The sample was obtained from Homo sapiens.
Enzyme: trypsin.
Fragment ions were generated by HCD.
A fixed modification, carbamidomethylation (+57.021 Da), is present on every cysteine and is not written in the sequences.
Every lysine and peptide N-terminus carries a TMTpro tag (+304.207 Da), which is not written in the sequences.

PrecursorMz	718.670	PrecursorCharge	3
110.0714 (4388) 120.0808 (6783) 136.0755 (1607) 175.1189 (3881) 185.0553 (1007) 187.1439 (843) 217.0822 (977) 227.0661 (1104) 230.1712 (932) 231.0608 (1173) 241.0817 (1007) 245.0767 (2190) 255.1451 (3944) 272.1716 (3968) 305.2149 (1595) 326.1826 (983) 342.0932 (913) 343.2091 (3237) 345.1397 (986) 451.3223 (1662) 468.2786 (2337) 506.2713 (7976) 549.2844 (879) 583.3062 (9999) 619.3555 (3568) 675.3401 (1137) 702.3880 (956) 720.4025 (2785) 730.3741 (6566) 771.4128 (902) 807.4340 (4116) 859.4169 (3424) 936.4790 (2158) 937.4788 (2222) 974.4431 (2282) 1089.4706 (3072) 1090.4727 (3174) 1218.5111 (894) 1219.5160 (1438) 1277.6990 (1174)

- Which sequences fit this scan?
  YDFEDDEESTIYAPR
Estimated confidence: 99%
Competing matches: nothing close

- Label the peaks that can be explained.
  583.3062 is b2+ | 506.2713 is y4+ | 120.0808 is imm(F) | 730.3741 is b3+ | 807.4340 is y7+ | 272.1716 is y2+ | 255.1451 is y2-NH3+ | 175.1189 is y1+ | 619.3555 is y5+ | 859.4169 is b4+ | 343.2091 is y3+ | 1090.4727 is b6+ isotope | 1089.4706 is b6+ | 720.4025 is y6+ | 468.2786 is b1+ | 974.4431 is b5+ | 937.4788 is y8+ isotope | 245.0767 is ED internal | 936.4790 is y8+ | 136.0755 is imm(Y) | 305.2149 is whole tag | 231.0608 is DD internal | 227.0661 is ED-H2O internal | 326.1826 is y3-NH3+ | 217.0822 is ES internal | 1218.5111 is b7+

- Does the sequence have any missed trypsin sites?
  There are none.

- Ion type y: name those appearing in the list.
  y1, y2, y3, y4, y5, y6, y7 and y8.